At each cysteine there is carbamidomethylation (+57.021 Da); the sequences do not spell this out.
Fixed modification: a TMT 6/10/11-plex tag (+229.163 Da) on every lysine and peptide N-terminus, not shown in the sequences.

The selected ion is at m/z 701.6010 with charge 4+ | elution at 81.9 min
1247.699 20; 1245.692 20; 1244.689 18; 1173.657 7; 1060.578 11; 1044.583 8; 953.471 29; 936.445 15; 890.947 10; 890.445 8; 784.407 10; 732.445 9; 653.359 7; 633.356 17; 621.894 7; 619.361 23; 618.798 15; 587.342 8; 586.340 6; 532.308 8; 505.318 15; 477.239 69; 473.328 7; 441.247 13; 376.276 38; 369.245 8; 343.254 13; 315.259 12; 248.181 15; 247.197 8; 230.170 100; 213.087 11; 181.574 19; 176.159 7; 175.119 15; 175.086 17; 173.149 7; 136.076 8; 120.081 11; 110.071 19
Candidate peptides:
* RYTMGDAPDFDRSQW[Oxidation]LNEK | 0.35
Measured neutral mass: 2802.375 Da
Explained peaks:
  230.170 tag ion
  477.239 b6^2
  376.276 y1
  953.471 b6
  619.361 y3
  633.356 b3-NH3
  936.445 b6-NH3
  618.798 b9^2
  505.318 y2
  213.087 internal PD
  120.081 immonium F
  890.947 y12^2 iso1
  784.407 y10^2
  732.445 y4
  136.076 immonium Y
  890.445 y12^2
  532.308 b2-NH3
  653.359 y8^2

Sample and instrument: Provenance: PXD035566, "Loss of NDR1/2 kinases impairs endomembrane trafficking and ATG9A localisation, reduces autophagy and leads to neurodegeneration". The sample comes from Mus musculus. Sample conditions: strain: C57BL/6J background; material: hippocampus; time: postnatal day 20; extract: total proteome (phospho-enrichment flow-through), high-pH reversed-phase fraction; tmt mix: 5 control and 5 Ndr1/2 double knockout hippocampi; fraction: high-pH fraction 4. Proteolytic enzyme: trypsin. Fragmentation was carried out by HCD, with Orbitrap Eclipse as the instrument.